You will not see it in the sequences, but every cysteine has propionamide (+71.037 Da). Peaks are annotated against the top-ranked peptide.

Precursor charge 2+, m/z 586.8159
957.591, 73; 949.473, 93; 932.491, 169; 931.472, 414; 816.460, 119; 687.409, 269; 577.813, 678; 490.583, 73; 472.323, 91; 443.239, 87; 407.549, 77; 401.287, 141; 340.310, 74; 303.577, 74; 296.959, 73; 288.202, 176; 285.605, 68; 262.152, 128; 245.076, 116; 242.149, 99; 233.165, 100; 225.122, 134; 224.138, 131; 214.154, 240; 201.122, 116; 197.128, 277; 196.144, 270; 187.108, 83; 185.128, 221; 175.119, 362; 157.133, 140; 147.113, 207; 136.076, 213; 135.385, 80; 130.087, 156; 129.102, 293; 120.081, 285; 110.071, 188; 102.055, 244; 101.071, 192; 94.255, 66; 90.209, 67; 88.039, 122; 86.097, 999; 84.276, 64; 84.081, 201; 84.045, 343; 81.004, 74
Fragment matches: 175.119: y1; 288.202: y2; 401.287: y3; 472.323: y4; 687.409: y6; 816.460: y7; 931.472: y8; 242.149: b2; 224.138: b2-18; 225.122: b2-17; 101.071: a1; 214.154: a2; 577.813: precursor-18(2+); 157.133: internal-AL-28; 185.128: internal-AL; 245.076: internal-DE; 84.045: E-18 immonium; 86.097: L/I immonium; 88.039: D immonium; 102.055: E immonium
Proposed sequence: QLDETNALLR
ID confidence: confident
Lower-ranked matches: n/a
Mods: none; Monoisotopic mass: 1171.6197 Da; Precursor error: -2.1 ppm; Intensity explained: 58%; Backbone bonds with an ion: 7 of 9; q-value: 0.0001; Measured neutral mass: 1171.617 Da

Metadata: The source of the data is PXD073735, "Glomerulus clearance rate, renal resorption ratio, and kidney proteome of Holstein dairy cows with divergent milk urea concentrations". Sampled organism(s): Bos taurus. Enzymatic digestion was performed using trypsin. The mass spectrometer was Q Exactive HF.